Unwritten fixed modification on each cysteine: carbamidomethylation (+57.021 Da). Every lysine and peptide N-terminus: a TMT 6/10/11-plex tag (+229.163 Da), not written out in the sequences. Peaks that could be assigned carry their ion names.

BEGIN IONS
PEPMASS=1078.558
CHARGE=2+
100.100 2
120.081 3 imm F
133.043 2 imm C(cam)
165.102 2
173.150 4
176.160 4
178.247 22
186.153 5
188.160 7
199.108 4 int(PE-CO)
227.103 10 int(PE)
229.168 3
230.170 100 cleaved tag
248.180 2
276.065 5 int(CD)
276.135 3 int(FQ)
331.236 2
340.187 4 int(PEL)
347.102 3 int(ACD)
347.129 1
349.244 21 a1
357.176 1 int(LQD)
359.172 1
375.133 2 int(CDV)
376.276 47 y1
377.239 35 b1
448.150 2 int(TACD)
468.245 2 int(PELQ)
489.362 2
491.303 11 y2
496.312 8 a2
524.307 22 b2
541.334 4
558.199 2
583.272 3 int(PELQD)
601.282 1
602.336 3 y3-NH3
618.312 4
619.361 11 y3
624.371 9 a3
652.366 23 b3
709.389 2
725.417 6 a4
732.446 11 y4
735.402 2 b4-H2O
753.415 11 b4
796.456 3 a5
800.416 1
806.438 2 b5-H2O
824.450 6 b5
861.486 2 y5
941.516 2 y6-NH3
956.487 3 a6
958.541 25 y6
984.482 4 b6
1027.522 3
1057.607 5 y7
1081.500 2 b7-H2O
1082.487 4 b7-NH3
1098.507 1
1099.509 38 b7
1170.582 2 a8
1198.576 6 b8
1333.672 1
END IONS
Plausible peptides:
#1 FFQTACDVPELQDK | very high, 99%
Monoisotopic mass: 2155.1025 Da
Explained intensity: 86%
Backbone bonds with an ion: 13 of 13
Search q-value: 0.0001
From protein: Ras GTPase-activating-like protein IQGAP1 (IQGAP1, P46940)
Residues: 1265-1278
Organism: Homo sapiens
Stretches of unproven order: none

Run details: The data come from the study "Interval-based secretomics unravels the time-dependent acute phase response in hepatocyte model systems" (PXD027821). Sampled organism(s): Homo sapiens. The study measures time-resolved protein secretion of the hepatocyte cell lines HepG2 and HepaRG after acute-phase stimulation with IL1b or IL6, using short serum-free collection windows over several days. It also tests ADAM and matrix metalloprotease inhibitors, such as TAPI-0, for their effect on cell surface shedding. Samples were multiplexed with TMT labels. The sample: material: secretome (cell culture supernatant). enzyme=trypsin. MS used: Q Exactive.